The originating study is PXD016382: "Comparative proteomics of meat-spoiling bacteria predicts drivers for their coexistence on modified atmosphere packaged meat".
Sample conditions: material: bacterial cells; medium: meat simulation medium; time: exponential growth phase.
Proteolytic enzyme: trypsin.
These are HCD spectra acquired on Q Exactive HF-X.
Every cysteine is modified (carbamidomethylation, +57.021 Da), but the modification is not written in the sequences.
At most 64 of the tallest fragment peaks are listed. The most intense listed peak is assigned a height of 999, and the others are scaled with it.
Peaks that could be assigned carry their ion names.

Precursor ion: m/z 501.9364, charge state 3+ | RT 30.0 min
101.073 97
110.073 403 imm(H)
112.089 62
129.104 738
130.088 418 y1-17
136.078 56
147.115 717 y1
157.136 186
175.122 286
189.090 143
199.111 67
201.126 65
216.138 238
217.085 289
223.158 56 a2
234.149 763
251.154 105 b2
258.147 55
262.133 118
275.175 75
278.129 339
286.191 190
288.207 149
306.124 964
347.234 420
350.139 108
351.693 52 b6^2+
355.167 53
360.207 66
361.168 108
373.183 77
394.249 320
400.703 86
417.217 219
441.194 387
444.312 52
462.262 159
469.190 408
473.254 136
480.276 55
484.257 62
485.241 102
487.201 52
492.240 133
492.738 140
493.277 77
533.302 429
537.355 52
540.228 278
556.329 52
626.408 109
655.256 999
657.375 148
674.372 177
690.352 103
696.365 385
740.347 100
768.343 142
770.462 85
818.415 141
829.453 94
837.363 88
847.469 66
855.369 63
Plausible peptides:
1. IHIHSNQPAEVMK [highly likely, 90%]
Modified residues: none
Monoisotopic mass: 1502.7664 Da
Precursor error: +13.9 ppm
Bond coverage: 3 of 12
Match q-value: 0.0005
Organism: Carnobacterium divergens
Residues whose order the peaks leave open: I1-H2, I3-N6, Q7-M12